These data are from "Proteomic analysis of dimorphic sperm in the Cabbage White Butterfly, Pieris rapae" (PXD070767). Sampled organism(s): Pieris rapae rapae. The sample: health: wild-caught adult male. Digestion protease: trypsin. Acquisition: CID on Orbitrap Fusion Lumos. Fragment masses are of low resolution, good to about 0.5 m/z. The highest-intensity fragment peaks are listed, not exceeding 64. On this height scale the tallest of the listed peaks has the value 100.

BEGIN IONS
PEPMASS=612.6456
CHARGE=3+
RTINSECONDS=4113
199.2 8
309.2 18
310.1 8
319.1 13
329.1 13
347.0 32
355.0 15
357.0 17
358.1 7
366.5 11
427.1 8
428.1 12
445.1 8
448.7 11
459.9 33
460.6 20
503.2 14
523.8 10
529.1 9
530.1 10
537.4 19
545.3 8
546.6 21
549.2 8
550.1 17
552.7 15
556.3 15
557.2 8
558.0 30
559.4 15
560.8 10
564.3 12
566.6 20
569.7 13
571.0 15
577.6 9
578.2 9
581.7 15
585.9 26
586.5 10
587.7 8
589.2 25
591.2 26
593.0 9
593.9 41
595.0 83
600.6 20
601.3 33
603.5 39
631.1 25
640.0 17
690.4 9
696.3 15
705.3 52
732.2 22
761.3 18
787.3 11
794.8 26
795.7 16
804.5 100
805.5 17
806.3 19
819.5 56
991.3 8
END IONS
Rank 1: TQSQIFGNDLTQTNLR
Estimated probability: 50%
Close rivals: TQSQLFGNDLTQTNLR [50%]
I/L variants: identical fragment masses.
Observed mass: 1834.915 Da
Peaks accounted for, assuming the first: 503.2 y4; 631.1 y5; 732.2 y6; 640.0 y11++; 696.3 y12++; 445.1 b4; 558.0 b5; 705.3 b6; 991.3 b9; 552.7 b10++; 603.5 b11++; 427.1 b4-H2O; 428.1 b4-NH3